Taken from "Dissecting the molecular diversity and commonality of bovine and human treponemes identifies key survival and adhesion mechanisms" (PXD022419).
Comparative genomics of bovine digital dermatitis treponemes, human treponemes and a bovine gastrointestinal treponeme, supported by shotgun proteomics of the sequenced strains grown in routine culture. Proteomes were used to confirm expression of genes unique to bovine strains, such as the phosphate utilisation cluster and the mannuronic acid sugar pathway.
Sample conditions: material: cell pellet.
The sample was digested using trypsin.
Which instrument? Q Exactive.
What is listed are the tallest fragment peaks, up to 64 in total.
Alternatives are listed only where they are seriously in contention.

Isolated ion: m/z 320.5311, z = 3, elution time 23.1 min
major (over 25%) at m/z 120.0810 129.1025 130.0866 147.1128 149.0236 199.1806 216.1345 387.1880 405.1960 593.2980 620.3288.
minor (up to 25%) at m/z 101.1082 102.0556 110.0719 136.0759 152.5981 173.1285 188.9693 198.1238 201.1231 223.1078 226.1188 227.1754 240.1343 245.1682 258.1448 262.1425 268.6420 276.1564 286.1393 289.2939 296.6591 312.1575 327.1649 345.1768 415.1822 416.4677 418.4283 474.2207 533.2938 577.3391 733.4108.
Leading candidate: LLISKEEK (prob. 75%); alternatively LLLSKEEK (prob. 25%)
Leucine and isoleucine cannot be told apart here.
Peak identities for the first candidate: 101.11 [imm. K], 102.06 [imm. E], 129.10 [y1-H2O], 130.09 [y1-NH3], 147.11 [y1], 173.13 [internal-IS-CO], 198.12 [internal-SK-H2O], 199.18 [a2], 201.12 [internal-IS], 216.13 [internal-SK], 227.18 [b2], 258.14 [y2-H2O], 276.16 [y2], 327.16 [internal-SKE-H2O], 345.18 [internal-SKE], 387.19 [y3-H2O], 405.20 [y3], 474.22 [internal-SKEE], 533.29 [y4], 620.33 [y5], 733.41 [y6]